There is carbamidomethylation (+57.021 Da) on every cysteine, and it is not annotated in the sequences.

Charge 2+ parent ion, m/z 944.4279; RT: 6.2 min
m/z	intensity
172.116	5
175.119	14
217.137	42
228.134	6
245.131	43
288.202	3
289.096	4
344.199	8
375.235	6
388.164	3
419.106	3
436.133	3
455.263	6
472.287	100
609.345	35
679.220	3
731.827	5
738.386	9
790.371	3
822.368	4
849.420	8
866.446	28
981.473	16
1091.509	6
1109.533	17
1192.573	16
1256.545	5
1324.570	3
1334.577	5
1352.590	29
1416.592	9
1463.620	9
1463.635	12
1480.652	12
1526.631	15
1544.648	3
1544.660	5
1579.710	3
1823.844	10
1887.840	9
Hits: {"MLVQCM(ox)QDQEHPSIR": "firm, 99%"}
Chemical formula: C76H126N24O26S3
Theoretical neutral mass: 1886.8437 Da
Intensity explained: 85%
Backbone bonds with an ion: 11 of 14
Precursor neutral mass: 1886.841 Da
Explained peaks:
172.116	5	unknown
175.119	14	y1
217.137	42	a2
228.134	6	int. VQ
245.131	43	b2
288.202	3	y2
289.096	4	int. QC
344.199	8	b3
375.235	6	y3
388.164	3	int. VQC
419.106	3	unknown
436.133	3	int. QCM(ox)
455.263	6	y4-NH3
472.287	100	y4
609.345	35	y5
679.220	3	unknown
731.827	5	unknown
738.386	9	y6
790.371	3	y13-CH4SO(2+)
822.368	4	y13(2+)
849.420	8	y7-NH3
866.446	28	y7
981.473	16	y8
1091.509	6	unknown
1109.533	17	y9
1192.573	16	y10-CH4SO
1256.545	5	unknown
1324.570	3	unknown
1334.577	5	unknown
1352.590	29	y11-CH4SO
1416.592	9	unknown
1463.620	9	unknown
1463.635	12	unknown
1480.652	12	y12-CH4SO
1526.631	15	y12-H2O
1544.648	3	unknown
1544.660	5	y12
1579.710	3	unknown
1823.844	10	unknown
1887.840	9	prec

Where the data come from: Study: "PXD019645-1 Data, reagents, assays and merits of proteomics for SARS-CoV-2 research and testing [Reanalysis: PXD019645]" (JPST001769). Digestion was done with trypsin. The instrument in this experiment was Orbitrap Fusion Lumos.